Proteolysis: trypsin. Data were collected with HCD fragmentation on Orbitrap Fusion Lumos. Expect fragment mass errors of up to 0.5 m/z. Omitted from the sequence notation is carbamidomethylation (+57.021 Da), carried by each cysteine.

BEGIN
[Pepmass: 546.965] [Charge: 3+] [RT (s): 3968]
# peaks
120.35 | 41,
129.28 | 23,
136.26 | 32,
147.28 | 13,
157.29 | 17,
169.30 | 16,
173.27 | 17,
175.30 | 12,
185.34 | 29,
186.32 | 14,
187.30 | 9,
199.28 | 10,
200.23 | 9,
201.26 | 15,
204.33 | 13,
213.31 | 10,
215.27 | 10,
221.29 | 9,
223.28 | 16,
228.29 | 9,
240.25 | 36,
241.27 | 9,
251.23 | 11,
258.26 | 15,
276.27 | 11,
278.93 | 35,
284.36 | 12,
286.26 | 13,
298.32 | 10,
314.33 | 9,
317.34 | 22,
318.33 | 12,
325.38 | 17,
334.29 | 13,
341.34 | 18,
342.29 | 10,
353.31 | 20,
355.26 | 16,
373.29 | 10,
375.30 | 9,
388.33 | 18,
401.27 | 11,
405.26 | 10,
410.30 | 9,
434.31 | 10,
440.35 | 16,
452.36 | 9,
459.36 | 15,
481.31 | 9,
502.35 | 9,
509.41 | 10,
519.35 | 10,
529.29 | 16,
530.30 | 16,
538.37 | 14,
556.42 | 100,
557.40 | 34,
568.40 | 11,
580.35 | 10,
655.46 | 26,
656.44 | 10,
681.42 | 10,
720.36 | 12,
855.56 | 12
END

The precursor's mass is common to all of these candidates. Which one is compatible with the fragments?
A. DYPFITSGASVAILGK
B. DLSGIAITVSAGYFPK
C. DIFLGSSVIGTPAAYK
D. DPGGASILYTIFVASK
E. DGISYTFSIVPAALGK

Candidate E, DGISYTFSIVPAALGK.

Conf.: 99%
Fragment matches: y(6) 556.42 | imm. F 120.35 | y(6)^2 278.93 | y(6) iso1 557.40 | imm. Y 136.26 | y(7) 655.46 | y(3) 317.34 | y(4) 388.33 | b(4)-18 355.26 | a(3) 258.26 | y(5) 459.36 | y(6)-18 538.37 | b(3) 286.26 | y(2) 204.33 | y(1) 147.28 | y(9) 855.56 | y(7) iso1 656.44 | b(4) 373.29